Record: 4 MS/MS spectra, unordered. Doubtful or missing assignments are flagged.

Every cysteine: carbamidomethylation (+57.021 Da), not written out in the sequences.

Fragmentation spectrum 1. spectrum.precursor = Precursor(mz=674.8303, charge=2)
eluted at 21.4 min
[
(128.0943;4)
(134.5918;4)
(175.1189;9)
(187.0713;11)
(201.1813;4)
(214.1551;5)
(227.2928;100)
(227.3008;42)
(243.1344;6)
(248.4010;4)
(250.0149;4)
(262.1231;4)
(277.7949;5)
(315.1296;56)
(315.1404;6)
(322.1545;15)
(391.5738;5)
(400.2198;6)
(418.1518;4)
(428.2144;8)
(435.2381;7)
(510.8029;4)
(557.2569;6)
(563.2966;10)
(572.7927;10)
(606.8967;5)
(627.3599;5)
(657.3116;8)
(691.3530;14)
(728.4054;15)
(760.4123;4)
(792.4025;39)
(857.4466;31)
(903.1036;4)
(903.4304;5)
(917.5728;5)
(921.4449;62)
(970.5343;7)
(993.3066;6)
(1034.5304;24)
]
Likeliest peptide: ADQIETQQLM(ox)R - 99%
Cleavages seen: 9 of 10
Peak annotations: y7 (921.4449) | b3 (315.1296) | y6 (792.4025) | y7-CH4SO (857.4466) | y8 (1034.5304) | y6-CH4SO (728.4054) | y2 (322.1545) | y5 (691.3530) | b2 (187.0713) | y4 (563.2966) | y9-H2O++ (572.7927) | y1 (175.1189) | b4 (428.2144) | y8-CH4SO (970.5343) | y3 (435.2381) | a4 (400.2198) | b5 (557.2569) | int(IE) (243.1344) | y7-H2O (903.4304) | y5-CH4SO (627.3599)

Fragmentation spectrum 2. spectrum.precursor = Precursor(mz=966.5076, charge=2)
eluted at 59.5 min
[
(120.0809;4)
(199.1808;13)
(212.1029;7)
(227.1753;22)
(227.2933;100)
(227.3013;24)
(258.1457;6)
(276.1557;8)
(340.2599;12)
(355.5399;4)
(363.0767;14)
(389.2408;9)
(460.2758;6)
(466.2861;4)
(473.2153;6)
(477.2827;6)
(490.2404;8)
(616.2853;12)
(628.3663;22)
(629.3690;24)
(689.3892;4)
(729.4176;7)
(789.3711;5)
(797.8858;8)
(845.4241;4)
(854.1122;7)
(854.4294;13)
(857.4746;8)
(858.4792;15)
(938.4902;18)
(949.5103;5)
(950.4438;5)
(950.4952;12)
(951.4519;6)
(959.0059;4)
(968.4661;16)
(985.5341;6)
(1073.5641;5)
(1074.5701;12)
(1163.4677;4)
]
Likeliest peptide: LLLFSDGNSQGATPAAIEK - 99%
Cleavages seen: 10 of 18
Peak annotations: y6 (628.3663) | b2 (227.1753) | a2 (199.1808) | b3 (340.2599) | y3 (389.2408) | y2 (276.1557) | y9 (857.4746) | y7 (729.4176) | y4 (460.2758) | y10 (985.5341) | y2-H2O (258.1457) | Imm-F (120.0809) | b6 (689.3892)

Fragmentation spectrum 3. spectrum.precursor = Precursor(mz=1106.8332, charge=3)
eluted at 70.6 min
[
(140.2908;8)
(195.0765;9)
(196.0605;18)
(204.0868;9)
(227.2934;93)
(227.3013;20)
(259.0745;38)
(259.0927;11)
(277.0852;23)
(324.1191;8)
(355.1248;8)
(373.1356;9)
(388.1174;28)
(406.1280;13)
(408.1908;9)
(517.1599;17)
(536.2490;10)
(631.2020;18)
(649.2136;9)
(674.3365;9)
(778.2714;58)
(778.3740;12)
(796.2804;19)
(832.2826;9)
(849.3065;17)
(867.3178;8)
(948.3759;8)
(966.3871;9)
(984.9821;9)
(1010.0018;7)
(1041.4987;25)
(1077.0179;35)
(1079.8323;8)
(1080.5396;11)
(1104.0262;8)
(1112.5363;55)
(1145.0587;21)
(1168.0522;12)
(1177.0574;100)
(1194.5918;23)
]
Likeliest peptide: EM(ox)EENFAVEAANYQDTIGRLQDEIQNM(ox)K - 90%
Cleavages seen: 13 of 27
Peak annotations: y20++ (1177.0574) | b6-H2O (778.2714) | y19++ (1112.5363) | b2-H2O (259.0745) | y18++ (1077.0179) | b3-H2O (388.1174) | y17++ (1041.4987) | b2 (277.0852) | y20-CH4SO++ (1145.0587) | b6 (796.2804) | b5-H2O (631.2020) | b4-H2O (517.1599) | b7-H2O (849.3065) | b3 (406.1280) | y6 (778.3740) | y20-H2O++ (1168.0522) | y19-CH4SO++ (1080.5396) | int(EE) (259.0927) | y4 (536.2490) | y3 (408.1908) | b5 (649.2136) | b8 (966.3871) | y11++ (674.3365) | int(EEN) (373.1356) | b7 (867.3178) | b8-H2O (948.3759) | int(EEN-H2O) (355.1248) | y19-NH3++ (1104.0262)

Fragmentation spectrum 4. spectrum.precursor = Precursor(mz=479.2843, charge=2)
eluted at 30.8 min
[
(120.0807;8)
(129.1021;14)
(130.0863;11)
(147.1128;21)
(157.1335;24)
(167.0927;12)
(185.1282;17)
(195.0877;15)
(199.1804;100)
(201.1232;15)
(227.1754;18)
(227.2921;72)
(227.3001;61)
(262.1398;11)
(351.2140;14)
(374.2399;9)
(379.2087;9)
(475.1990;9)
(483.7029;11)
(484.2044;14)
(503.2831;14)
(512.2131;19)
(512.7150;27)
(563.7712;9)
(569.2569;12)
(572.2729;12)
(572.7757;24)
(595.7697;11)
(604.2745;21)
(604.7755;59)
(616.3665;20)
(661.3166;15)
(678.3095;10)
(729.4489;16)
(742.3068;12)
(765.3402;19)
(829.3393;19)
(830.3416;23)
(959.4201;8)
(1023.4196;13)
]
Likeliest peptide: EVLLEVQK - 75%; else DLLLEQVK - 15%
The fragments do not clearly separate these candidates.
Peak annotations, taking the likeliest candidate: y1 (147.1128) | y5 (616.3665) | y6 (729.4489) | a2 (201.1232) | y4 (503.2831) | y1-H2O (129.1021) | y1-NH3 (130.0863) | y3 (374.2399)

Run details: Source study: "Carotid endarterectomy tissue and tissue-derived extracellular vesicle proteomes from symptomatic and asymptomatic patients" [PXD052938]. Organism of origin: Homo sapiens. Digested with trypsin. Run on Orbitrap Exploris 480, fragmented with HCD.